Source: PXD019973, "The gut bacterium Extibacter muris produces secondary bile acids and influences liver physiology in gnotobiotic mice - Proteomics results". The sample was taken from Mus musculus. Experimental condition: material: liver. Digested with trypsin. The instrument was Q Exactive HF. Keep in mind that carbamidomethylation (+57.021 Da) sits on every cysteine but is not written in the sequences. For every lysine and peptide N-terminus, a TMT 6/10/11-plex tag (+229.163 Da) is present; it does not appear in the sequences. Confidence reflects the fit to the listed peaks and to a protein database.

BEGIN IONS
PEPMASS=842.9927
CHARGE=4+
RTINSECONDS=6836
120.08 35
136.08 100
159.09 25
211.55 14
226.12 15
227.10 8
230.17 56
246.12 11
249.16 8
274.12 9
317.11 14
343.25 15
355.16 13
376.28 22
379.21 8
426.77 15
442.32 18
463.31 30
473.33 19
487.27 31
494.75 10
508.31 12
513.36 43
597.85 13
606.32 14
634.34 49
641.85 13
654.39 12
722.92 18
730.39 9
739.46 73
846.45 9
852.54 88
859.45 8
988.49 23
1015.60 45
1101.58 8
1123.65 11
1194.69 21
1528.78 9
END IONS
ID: IVAPELYIAVGISGAIQHLAGMKDSK
Posterior probability: 90%
Modified residues: only the fixed ones | Molecular formula: C145[13C]12H261N34[15N]3O41S | Monoisotopic mass: 3367.9510 Da | Mass error: -2.8 ppm | Bonds covered: 12 of 25 | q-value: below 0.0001 | Source protein: Electron transfer flavoprotein subunit alpha, mitochondrial (Etfa, Q99LC5)
What each peak is: 136.08 Imm-Y | 227.10 int PE | 230.17 cleaved tag | 343.25 b1 | 376.28 y1 | 379.21 int IQH | 442.32 b2 | 463.31 y2 | 513.36 b3 | 597.85 y7++ | 654.39 y8++ | 722.92 y9++ | 739.46 b5 | 852.54 b6 | 1015.60 b7 | 1123.65 y6 | 1194.69 y7